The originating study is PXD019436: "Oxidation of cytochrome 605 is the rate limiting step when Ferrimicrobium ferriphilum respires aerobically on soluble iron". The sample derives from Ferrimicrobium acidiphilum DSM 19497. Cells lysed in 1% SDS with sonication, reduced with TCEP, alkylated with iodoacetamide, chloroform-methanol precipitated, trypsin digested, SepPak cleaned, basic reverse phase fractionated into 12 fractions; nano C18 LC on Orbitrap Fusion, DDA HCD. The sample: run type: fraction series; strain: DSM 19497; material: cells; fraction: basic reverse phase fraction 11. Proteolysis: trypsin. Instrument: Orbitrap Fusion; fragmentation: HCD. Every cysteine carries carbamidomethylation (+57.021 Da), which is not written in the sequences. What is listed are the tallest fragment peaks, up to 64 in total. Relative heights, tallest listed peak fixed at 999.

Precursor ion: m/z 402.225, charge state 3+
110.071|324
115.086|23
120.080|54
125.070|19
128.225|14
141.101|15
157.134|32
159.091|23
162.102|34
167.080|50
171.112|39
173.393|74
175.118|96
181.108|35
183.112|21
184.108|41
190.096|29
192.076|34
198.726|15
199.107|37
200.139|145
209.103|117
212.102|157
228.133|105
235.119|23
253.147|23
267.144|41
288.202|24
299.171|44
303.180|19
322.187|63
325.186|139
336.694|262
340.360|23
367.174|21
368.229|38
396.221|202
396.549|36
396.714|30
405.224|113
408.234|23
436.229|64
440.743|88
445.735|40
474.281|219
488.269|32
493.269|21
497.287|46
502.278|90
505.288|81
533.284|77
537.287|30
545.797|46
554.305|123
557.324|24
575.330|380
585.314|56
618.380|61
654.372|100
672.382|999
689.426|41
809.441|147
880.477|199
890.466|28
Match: PNIAHPTWLR (99%)
Explained intensity: 84% | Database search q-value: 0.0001 | Order not shown by the fragments: none
Assigned peaks: H immonium (110.071), W immonium (159.091), internal PT-CO (171.112), y1 (175.118), internal AH-CO (181.108), a2 (184.108), internal PT (199.107), internal NI-CO (200.139), internal AH (209.103), b2 (212.102), internal NI (228.133), internal HP (235.119), b5++ (267.144), y2 (288.202), internal NIA (299.171), internal IAH (322.187), b3 (325.186), y5++ (336.694), a4 (368.229), b4 (396.221), parent-NH3+++ (396.549), y6-NH3++ (396.714), y6++ (405.224), internal NIAH (436.229), y7++ (440.743), y3 (474.281), y8++ (497.287), a5 (505.288), b5 (533.284), y9-NH3++ (545.797), y9++ (554.305), y4-H2O (557.324), y4 (575.330), y5-H2O (654.372), y5 (672.382), y6 (809.441), y7 (880.477)